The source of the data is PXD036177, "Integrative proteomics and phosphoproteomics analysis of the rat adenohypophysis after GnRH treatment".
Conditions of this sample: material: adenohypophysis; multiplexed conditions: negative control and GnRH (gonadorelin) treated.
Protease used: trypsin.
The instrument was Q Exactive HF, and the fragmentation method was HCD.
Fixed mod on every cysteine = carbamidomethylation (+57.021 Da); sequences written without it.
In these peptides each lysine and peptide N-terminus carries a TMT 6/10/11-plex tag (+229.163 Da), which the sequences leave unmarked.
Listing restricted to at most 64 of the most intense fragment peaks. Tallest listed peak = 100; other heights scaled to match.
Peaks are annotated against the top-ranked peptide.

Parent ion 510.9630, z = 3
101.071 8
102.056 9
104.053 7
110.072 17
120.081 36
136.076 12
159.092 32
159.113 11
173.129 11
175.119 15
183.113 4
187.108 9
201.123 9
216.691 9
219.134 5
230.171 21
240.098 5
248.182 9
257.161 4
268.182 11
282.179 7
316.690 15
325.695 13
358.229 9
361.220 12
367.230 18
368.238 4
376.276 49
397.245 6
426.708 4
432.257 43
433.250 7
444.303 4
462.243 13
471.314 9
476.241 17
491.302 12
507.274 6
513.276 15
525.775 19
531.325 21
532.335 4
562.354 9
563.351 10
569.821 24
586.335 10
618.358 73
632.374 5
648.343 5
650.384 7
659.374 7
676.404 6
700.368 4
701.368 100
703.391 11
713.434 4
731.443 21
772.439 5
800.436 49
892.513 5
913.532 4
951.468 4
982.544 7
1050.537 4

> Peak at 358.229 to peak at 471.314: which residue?
Peak-to-peak difference 113.085; matches leucine or isoleucine (L/I), residue mass 113.084.

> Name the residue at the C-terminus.
Arginine (R)

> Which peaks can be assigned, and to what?
y1 at 175.119, y3 at 361.220, y4 at 432.257, y5 at 531.325, y6 at 618.358, y7 at 731.443, b1 at 358.229, b2 at 471.314, b3 at 586.335, b4 at 701.368, b5 at 800.436, y2-NH3 at 257.161, y7-H2O at 713.434, b7-H2O at 982.544, a5 at 772.439, int. SV-CO at 159.113, int. LS-CO at 173.129, int. LS-H2O at 183.113, int. SV at 187.108, int. LS at 201.123, immonium Q at 101.071, cleaved tag at 230.171

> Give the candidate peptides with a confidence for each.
{"QIDDVLSVASVR": 0.99}

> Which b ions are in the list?
b1, b2, b3, b4 and b5.

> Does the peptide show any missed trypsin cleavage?
The peptide contains none.